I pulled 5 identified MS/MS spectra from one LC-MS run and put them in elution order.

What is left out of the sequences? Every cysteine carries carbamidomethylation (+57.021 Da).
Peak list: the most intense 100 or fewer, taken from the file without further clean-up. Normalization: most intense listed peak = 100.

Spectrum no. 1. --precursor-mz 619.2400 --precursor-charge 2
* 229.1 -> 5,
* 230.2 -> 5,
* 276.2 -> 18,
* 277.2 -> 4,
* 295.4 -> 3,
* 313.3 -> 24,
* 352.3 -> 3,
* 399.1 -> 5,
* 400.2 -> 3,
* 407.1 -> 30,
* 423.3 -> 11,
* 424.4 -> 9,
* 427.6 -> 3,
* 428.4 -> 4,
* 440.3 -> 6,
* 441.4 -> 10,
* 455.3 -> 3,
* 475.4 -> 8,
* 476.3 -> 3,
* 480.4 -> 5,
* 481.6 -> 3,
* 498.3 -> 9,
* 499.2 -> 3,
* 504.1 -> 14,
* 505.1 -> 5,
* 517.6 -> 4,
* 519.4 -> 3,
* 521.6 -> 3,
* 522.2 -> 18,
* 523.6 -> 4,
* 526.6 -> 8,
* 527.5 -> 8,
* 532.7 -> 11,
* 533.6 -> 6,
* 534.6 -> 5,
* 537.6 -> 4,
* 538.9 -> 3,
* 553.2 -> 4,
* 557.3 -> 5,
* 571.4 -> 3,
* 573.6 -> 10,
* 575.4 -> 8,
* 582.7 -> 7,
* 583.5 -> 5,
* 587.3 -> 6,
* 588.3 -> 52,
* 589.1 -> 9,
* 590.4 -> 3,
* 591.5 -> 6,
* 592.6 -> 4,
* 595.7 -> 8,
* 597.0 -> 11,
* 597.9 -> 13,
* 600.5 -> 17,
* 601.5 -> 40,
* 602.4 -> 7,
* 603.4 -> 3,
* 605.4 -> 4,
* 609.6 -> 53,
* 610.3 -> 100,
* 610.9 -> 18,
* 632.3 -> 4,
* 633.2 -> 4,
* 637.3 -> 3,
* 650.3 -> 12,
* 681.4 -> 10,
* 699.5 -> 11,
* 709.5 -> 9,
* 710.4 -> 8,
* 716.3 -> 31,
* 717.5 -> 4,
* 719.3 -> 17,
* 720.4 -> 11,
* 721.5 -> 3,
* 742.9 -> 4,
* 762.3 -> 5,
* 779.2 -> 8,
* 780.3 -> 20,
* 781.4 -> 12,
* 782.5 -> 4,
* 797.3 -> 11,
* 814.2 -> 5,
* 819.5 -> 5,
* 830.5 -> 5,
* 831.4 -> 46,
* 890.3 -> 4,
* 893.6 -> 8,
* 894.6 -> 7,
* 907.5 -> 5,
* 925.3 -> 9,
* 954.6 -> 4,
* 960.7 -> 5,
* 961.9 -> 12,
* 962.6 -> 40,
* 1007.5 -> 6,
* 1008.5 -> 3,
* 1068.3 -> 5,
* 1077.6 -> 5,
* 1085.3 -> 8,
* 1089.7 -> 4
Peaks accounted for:
y2 +CK[Label:13C(6)] 313.3
y3 +Q 441.4
y4 +F 588.3
y5 +Q 716.3
y6 +D 831.4
y7 +M 962.6
y8 +D 1077.6
b2 +CD 276.2
b3 +M 407.1
b4 +D 522.2
b5 +Q 650.3
b6 +F 797.3
b7 +Q 925.3
b8 +C 1085.3
y3-H2O 423.3
y5-NH3 699.5
b4-H2O 504.1
b5-H2O 632.3
b6-H2O 779.2
b6-NH3 780.3
b8-NH3 1068.3
p-H2O++ 610.3
b4-H2O 13C 505.1
y4 13C 589.1
y5 13C 717.5
b6-NH3 13C 781.4
Call: CDMDQFQCK[Label:13C(6)] 99%
Residues the ladder does not order: none

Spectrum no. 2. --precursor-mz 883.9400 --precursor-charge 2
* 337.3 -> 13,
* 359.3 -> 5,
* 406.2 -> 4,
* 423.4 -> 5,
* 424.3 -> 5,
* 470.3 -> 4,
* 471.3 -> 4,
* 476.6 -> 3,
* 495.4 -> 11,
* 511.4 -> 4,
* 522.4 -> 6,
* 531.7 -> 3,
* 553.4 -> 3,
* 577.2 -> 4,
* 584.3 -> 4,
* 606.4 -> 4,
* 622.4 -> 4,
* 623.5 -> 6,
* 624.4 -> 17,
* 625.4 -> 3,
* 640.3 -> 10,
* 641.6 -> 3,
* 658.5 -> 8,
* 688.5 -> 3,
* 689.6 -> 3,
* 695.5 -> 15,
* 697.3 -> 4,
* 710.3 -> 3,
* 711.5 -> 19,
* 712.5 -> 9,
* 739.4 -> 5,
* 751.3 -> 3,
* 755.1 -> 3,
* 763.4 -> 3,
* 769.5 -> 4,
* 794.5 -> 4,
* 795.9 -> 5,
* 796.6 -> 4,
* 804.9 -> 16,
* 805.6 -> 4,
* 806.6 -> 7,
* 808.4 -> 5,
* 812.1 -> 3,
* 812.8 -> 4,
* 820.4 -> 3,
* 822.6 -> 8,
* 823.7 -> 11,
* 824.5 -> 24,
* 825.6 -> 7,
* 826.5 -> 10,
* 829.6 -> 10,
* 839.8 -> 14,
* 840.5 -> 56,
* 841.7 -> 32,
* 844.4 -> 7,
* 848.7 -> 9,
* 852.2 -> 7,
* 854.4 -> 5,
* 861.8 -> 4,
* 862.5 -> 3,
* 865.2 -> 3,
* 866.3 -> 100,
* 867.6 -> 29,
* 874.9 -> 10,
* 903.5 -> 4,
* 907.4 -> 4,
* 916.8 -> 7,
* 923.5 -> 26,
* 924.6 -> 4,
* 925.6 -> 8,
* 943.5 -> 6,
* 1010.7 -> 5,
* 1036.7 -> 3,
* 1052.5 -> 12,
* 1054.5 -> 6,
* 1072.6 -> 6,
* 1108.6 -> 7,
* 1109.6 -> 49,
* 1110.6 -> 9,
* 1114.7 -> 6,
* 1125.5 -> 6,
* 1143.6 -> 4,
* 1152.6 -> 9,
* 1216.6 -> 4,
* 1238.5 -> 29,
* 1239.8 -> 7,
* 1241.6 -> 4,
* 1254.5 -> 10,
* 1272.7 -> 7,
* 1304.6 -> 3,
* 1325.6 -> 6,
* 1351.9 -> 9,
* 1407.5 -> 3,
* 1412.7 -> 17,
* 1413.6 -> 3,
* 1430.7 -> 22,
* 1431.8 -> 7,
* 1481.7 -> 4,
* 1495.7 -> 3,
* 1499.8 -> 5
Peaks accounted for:
y3 +SPK[Label:13C(6)] 337.3
y4 +S 424.3
y5 +A 495.4
y6 +E 624.4
y7 +A 695.5
y8 +E 824.5
y9 +V 923.5
y10 +E 1052.5
y11 +G 1109.6
y12 +E 1238.5
y13 +L 1351.9
y15 +GS 1495.7
y16++ +L 804.9
y17++ +S 848.7
b7 658.5
b9 +GE 844.4
b10 +V 943.5
b11 +E 1072.6
b12 +A 1143.6
b13 +E 1272.7
b15 +AS 1430.7
y4-H2O 406.2
y6-H2O 606.4
b6-H2O 511.4
b7-H2O 640.3
b8-H2O 697.3
b9-H2O 826.5
b10-H2O 925.6
b11-H2O 1054.5
b12-H2O 1125.5
b13-H2O 1254.5
b14-H2O 1325.6
b15-H2O 1412.7
b16-H2O 1499.8
p-H2O++ 874.9
y6 13C 625.4
y8 13C 825.6
y9 13C 924.6
y11 13C 1110.6
b15-H2O 13C 1413.6
b15 13C 1431.8
Call: ASLGSLEGEVEAEASSPK[Label:13C(6)] 99%
Residues the ladder does not order: G4-S5, S16-K18

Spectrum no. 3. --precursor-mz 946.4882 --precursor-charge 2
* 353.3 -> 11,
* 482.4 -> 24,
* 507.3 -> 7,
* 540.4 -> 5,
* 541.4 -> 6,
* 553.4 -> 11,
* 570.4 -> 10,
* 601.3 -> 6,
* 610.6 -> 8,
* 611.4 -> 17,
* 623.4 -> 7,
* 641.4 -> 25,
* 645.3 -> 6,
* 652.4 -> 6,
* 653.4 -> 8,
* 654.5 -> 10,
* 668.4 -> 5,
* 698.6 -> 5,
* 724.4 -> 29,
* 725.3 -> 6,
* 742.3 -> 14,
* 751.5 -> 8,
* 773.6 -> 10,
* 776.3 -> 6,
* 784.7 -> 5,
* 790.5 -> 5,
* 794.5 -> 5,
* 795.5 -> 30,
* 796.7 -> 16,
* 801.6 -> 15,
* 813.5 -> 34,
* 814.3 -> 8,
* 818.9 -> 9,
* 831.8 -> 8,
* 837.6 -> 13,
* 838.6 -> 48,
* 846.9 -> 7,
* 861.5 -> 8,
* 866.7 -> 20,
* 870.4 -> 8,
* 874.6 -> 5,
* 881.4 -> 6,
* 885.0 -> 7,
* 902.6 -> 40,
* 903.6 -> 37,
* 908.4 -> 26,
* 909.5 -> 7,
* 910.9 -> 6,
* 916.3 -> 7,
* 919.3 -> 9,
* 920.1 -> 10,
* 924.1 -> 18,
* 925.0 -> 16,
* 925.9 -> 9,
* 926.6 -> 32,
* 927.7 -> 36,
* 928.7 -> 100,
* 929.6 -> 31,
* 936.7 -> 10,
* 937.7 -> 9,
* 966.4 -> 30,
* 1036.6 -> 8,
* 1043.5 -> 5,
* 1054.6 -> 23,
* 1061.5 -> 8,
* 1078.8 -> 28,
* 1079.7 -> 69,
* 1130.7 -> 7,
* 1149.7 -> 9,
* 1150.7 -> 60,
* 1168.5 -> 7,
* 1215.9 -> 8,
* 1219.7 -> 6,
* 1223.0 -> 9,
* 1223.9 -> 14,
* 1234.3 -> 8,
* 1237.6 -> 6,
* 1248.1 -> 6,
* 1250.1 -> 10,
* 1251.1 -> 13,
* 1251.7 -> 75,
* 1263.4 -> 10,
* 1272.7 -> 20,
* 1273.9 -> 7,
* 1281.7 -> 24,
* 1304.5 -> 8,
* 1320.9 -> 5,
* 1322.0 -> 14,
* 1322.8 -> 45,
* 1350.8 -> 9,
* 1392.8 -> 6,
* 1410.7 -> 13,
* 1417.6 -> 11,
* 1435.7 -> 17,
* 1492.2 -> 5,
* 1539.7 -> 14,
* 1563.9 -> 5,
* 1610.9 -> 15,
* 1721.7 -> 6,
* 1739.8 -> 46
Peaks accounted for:
y3 +AEK[Label:13C(6)] 353.3
y4 +E 482.4
y5 +E 611.4
y7 +NL 838.6
y8 +Q 966.4
y9 +L 1079.7
y9++ 540.4
y10 +A 1150.7
y11 +T 1251.7
y12 +A 1322.8
y13 +L 1435.7
y14 +Q 1563.9
b5 570.4
b6 +A 641.4
b7 +T 742.3
b8 +A 813.5
b9 +L 926.6
b10 +Q 1054.6
b11 +N 1168.5
b12 +L 1281.7
b13 +E 1410.7
b14 +E 1539.7
b15 +A 1610.9
b16 +E 1739.8
y9-H2O 1061.5
b5-NH3 553.4
b6-H2O 623.4
b8-H2O 795.5
b10-H2O 1036.6
b13-H2O 1392.8
y6 or b7-H2O 724.4
Call: AQEQLATALQNLEEAEK[Label:13C(6)] 99%
Residues the ladder does not order: A1-E3

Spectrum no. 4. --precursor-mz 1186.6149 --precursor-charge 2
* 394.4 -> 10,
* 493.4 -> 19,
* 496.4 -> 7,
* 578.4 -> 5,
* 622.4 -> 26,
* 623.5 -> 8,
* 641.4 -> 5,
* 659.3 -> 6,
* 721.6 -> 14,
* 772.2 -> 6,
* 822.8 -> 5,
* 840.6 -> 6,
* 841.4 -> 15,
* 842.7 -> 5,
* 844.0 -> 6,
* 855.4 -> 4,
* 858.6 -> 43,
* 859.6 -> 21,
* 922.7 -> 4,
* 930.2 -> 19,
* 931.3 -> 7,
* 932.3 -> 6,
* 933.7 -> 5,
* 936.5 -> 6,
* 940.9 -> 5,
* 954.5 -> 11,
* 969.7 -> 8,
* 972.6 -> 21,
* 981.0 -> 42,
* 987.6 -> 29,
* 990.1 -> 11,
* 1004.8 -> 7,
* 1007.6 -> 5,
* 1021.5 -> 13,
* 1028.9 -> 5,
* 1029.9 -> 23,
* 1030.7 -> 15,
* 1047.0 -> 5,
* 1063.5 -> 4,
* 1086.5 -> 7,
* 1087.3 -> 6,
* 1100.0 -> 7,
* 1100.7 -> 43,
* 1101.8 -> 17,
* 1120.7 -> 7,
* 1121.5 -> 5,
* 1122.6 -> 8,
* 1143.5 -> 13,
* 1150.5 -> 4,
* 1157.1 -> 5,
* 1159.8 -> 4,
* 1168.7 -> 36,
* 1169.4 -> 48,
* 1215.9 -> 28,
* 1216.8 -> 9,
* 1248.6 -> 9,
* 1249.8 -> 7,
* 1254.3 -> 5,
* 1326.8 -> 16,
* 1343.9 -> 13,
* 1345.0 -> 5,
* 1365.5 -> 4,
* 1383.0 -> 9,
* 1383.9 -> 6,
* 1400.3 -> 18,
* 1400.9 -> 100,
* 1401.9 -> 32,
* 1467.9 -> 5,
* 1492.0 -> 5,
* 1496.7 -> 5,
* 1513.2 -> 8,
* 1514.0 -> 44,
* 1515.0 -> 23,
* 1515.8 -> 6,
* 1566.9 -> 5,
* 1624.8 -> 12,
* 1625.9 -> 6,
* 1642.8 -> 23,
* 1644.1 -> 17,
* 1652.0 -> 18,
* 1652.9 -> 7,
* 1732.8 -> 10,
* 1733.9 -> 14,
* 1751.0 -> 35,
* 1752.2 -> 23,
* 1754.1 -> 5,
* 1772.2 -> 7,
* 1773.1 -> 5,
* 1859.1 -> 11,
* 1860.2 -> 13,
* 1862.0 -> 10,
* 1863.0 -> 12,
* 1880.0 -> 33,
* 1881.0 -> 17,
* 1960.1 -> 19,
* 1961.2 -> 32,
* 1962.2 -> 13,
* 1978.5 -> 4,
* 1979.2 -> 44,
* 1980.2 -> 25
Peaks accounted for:
y3 +LQK[Label:13C(6)] 394.4
y4 +V 493.4
y5 +E 622.4
y6 +V 721.6
y7 +H 858.6
y8 +E 987.6
y9 +L 1100.7
y10 +D 1215.9
y11 +Q 1343.9
y12 +G 1400.9
y13 +L 1514.0
y14 +E 1642.8
y15 +E 1772.2
y16 +S 1859.1
y16++ 930.2
y17 +T 1960.1
y17++ 981.0
b9 972.6
b15 1652.0
b16 +V 1751.0
b17 +E 1880.0
b18 +V 1979.2
b18++ 990.1
y7-H2O 840.6
y8-H2O 969.7
y11-NH3 1326.8
y15-H2O 1754.1
b5-H2O 496.4
b8-H2O 841.4
b9-H2O 954.5
b16-NH3 1733.9
b17-H2O 1862.0
b18-H2O 1961.2
y5 13C 623.5
y9 13C 1101.8
y10 13C 1216.8
y11 13C 1345.0
y12 13C 1401.9
b15 13C 1652.9
b16 13C 1752.2
y15 13C 1773.1
y16 13C 1860.2
b17 13C 1881.0
b18-H2O 13C 1962.2
b18 13C 1980.2
Call: EAIVTSEELGQDLEHVEVLQK[Label:13C(6)] 99%
Residues the ladder does not order: E1-V4, L19-K21

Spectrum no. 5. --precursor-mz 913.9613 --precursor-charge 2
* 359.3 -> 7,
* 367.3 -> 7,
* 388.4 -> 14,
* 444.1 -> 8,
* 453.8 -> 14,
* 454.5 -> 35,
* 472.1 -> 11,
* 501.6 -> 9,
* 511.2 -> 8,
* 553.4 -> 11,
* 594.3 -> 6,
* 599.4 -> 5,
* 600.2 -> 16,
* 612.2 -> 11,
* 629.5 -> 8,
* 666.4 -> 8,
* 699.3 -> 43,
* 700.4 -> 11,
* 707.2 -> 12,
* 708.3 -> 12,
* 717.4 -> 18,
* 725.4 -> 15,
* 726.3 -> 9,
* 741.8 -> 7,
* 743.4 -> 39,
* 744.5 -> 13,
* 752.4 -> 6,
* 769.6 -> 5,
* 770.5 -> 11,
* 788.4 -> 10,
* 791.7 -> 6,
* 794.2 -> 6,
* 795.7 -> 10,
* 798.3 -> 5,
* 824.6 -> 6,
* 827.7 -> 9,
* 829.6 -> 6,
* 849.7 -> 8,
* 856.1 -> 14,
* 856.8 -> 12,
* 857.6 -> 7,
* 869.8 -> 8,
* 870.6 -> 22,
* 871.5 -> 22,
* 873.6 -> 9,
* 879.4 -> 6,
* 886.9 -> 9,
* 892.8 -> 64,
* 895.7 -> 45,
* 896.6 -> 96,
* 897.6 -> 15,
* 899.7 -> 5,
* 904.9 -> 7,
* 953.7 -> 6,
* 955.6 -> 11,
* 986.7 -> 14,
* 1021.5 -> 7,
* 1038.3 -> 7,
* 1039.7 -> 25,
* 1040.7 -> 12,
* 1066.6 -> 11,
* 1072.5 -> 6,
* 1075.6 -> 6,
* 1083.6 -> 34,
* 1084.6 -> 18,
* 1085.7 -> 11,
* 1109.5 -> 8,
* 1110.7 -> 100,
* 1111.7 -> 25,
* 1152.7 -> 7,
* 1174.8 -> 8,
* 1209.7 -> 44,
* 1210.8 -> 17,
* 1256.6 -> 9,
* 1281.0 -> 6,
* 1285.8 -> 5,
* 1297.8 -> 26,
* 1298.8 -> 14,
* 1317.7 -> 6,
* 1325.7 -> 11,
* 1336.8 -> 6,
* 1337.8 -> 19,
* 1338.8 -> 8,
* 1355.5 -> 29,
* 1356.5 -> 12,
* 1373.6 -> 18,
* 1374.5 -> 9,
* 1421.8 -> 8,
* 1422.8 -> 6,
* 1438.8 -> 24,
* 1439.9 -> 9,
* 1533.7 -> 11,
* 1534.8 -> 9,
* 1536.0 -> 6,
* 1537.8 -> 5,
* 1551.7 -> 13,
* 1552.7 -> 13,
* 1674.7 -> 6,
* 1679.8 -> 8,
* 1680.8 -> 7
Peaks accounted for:
y3 +TLK[Label:13C(6)] 367.3
y4 +S 454.5
y5 +V 553.4
y6 +L 666.4
y9 +EDE 1039.7
y10 +A 1110.7
y11 +V 1209.7
y12 +Q 1337.8
y14 +SL 1537.8
y14++ 769.6
y15++ +C 849.7
b6 717.4
b7 +A 788.4
b12 1373.6
y9-H2O 1021.5
y15-H2O 1679.8
b3-H2O 359.3
b4-H2O 472.1
b6-H2O 699.3
b7-H2O 770.5
b11-H2O 1256.6
a14 1533.7
y9 13C 1040.7
y10 13C 1111.7
y11 13C 1210.8
y12 13C 1338.8
b12 13C 1374.5
y15-H2O 13C 1680.8
Call: ECSLQVAEDELVSTLK[Label:13C(6)] 99%
Residues the ladder does not order: S3-L4, E8-E10, T14-K16

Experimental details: Sample: Mus musculus. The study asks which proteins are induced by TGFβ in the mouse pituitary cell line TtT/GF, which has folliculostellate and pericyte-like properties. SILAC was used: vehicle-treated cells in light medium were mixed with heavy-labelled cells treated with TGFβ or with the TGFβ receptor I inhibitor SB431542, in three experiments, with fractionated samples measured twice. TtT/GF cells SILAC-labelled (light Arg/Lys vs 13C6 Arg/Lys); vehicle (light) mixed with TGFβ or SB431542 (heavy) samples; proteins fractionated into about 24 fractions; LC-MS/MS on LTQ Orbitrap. Recorded for this sample: strain: TtT/GF; material: cultured cells; silac mix: vehicle (light) and TGFβ (heavy); fraction: fraction 2. Digest: trypsin. Data acquired on LTQ Orbitrap. Low-resolution MS/MS; allow 0.5 m/z on fragment masses.